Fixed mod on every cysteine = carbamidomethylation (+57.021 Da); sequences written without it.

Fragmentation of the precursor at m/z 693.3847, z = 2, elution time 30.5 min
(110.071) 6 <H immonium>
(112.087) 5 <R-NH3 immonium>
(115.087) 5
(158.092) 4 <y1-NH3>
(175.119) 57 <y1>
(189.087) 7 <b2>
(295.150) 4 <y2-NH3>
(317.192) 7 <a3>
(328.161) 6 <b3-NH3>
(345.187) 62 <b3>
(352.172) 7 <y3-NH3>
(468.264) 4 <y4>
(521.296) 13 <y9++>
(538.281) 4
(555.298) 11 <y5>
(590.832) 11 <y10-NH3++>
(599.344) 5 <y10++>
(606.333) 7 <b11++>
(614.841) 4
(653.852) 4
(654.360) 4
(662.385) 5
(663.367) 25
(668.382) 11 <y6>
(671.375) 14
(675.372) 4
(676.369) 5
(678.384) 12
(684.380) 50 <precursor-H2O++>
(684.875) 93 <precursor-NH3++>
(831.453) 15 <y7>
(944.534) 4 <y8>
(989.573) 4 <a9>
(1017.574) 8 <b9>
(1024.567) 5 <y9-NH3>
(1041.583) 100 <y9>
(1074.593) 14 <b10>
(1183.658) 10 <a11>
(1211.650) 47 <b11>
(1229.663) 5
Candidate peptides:
1. STRPLYISVGHR - 0.99
Mods: none | Monoisotopic mass: 1384.7575 Da | Precursor mass error: -1.9 ppm | Observed mass: 1384.755 Da | Order taken from the database: S1-T2

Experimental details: The sample was sourced from Homo sapiens. Protein digestion was performed with trypsin. Fragmentation = HCD.